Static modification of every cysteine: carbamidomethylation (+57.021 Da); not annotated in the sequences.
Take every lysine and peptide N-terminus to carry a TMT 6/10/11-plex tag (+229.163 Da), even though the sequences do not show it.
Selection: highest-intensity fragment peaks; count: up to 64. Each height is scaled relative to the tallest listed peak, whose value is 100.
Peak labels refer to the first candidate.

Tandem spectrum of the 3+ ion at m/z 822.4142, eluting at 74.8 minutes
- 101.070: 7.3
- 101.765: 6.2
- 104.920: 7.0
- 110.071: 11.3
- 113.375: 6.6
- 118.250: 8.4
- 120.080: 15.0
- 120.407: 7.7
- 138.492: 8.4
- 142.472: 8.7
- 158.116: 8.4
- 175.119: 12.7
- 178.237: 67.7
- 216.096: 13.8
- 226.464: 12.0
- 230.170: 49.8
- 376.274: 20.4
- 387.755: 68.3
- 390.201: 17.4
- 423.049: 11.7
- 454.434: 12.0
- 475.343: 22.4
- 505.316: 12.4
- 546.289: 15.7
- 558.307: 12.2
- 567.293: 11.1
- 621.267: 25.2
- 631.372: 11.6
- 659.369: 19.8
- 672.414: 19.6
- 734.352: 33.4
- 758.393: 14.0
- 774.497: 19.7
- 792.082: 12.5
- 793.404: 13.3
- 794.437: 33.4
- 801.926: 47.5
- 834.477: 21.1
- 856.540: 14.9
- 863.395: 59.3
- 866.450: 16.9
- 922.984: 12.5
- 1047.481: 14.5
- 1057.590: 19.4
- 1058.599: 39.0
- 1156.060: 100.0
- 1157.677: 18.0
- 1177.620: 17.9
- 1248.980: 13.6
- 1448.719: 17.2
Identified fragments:
- y1 +K, 376.27
- y2 +E, 505.32
- y4 +IR, 774.50
- y4++, 387.76
- y8, 1177.62
- y12++, 801.93
- y13++ +E, 866.45
- y14++ +L, 922.98
- b1 +C, 390.20
- b3 +CA, 621.27
- b4 +L, 734.35
- b5 +E, 863.40
- b7 +PS, 1047.48
- y12-NH3++, 793.40
- immonium Q, 101.07
- cleaved tag, 230.17
Interpretation: CCALEPSLQGACDIREK (very high)
Elemental formula: C96[13C]8H175N27[15N]2O33S3; Error: -2.9 ppm; Share of listed intensity explained: 41%; Cleavages seen: 9 of 16; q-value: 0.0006; Source protein: D-aspartate oxidase (DDO, A0ABI7VYI5); Protein's organism: Felis catus; Order not fixed by the main ion series: C2-A3, P6-S7, L8-Q9, G10-D13, I14-R15

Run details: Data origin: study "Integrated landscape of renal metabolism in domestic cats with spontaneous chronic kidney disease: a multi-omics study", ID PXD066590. Sample origin: Felis catus. The sample: material: kidney cortex. Digestion protease: trypsin. Tandem mass spectra were obtained on Orbitrap Fusion Lumos.